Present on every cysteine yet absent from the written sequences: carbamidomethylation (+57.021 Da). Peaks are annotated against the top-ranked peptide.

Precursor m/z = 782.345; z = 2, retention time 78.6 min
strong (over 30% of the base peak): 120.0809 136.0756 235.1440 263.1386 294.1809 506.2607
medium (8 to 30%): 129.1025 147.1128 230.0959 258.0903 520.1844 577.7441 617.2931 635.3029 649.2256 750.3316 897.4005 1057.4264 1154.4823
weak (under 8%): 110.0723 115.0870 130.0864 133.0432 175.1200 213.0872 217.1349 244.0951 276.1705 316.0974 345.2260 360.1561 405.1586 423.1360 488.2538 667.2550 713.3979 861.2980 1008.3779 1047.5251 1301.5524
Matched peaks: y(1) = 147.1128 | y(2) = 294.1809 | y(4) = 506.2607 | y(5) = 635.3029 | y(6) = 750.3316 | y(7) = 897.4005 | y(8) = 1057.4264 | y(9) = 1154.4823 | y(9)++ = 577.7441 | y(10) = 1301.5524 | b(2) = 263.1386 | y(1)-H2O = 129.1025 | y(1)-NH3 = 130.0864 | y(2)-H2O = 276.1705 | y(4)-H2O = 488.2538 | y(5)-H2O = 617.2931 | a(2) = 235.1440 | int PD = 213.0872 | int PC-CO = 230.0959 | int PC = 258.0903 | int PDF = 360.1561 | int FPC = 405.1586 | int CFD = 423.1360 | int PCFD = 520.1844 | int PCFDE = 649.2256 | immonium F = 120.0809 | immonium C(cam) = 133.0432 | immonium Y = 136.0756
Sequences that fit:
- YVFPCFDEPDFK [very high]
Mods: only the fixed ones
Chemical formula: C75H98N14O21S
Explained intensity: 90%
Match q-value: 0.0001
Protein match: Aminopeptidase (DPMN_193970, A0A9D3Y1E4)
Location: 260-271
Species: Dreissena polymorpha
Neutral mass: 1562.675 Da
Order not fixed by the main ion series: Y1-V2, P9-D10

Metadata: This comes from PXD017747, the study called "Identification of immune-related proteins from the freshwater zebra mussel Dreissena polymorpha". The sample originates from Dreissena polymorpha. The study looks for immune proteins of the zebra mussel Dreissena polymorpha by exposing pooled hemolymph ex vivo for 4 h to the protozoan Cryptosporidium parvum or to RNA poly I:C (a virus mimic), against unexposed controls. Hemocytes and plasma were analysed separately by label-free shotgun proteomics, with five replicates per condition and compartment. Enzyme: trypsin. MS used: Q Exactive HF.